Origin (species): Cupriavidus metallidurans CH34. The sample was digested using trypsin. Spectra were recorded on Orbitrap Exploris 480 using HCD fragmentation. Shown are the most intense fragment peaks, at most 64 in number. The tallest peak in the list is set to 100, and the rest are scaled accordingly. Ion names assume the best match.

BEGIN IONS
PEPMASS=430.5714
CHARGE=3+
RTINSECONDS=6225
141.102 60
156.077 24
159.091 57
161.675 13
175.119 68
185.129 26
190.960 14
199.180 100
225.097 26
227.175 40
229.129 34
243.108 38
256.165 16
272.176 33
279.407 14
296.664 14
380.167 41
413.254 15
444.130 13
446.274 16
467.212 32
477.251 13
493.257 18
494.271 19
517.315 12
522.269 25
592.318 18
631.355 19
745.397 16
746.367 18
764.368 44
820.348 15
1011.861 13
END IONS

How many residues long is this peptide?
The peptide is 11 residues long.

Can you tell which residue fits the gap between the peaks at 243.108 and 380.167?
Subtraction gives 137.059, which matches the residue mass of histidine (H) (137.059).

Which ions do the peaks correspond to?
156.077 -> y1; 243.108 -> y2; 380.167 -> y3; 592.318 -> y5; 296.664 -> y5++; 764.368 -> y7; 227.175 -> b2; 225.097 -> y2-H2O; 199.180 -> a2; 413.254 -> int(LLW); 159.091 -> immonium W

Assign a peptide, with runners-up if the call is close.
1. LLLWGDVIHSH, probability 99%

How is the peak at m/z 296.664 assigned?
Identity of m/z 296.664: y5++ - the last 5 residues (VIHSH), charge 2+.

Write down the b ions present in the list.
b2.

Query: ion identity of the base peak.
The annotation at m/z 199.180 is a2, which stands for the first 2 residues (LL), charge 1+, minus CO.

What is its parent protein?
Metallo-beta-lactamase putative exported protein (Rmet_5335, Q1LCD2), residues 269 to 279.